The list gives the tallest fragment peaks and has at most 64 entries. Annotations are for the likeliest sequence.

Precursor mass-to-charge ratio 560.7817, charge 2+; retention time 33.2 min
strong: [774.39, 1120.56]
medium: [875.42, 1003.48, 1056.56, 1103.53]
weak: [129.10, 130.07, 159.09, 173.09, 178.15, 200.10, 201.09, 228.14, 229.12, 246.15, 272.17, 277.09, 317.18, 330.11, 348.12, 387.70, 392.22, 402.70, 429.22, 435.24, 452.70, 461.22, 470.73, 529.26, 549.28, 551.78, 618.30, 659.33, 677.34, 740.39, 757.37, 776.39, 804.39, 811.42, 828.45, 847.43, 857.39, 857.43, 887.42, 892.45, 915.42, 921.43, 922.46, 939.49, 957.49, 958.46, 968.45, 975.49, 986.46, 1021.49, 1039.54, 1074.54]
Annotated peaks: 246.15 is y2, 317.18 is y3, 618.30 is b5, 804.39 is b6, 402.70 is b6++, 875.42 is b7, 1003.48 is b8, 228.14 is y2-H2O, 229.12 is y2-NH3, 740.39 is b6-CH4SO, 811.42 is b7-CH4SO, 939.49 is b8-CH4SO, 986.46 is b8-NH3, 776.39 is a6, 847.43 is a7, 975.49 is a8, 551.78 is prec-H2O++, 1120.56 is prec, 159.09 is immonium W
Top candidate: REKM[Oxidation]GWAQV [90%]
Monoisotopic mass: 1119.5495 Da; Error: -0.6 ppm; Backbone bonds with an ion: 4 of 8; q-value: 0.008; From protein: Zinc finger CCHC domain-containing protein 3 (ZCCHC3, Q9NUD5); Location: 35-43; Protein's organism: Homo sapiens; Order taken from the database: R1-G5
Likely co-fragmented peptide: AEM[Oxidation]PQNYRP [z=2] - 201.09 is b2, 272.17 is y2, 348.12 is b3, 435.24 is y3, 549.28 is y4, 677.34 is y5, 774.39 is y6, 921.43 is y7

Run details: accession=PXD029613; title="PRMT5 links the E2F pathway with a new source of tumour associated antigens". The sample comes from Homo sapiens. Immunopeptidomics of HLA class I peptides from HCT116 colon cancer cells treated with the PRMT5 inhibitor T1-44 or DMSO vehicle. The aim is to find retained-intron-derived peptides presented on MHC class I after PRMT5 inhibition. Sample details: strain: HCT116; material: colon cancer cells. No enzymatic digestion preceded the measurement of these peptides. Measured on Orbitrap Fusion Lumos.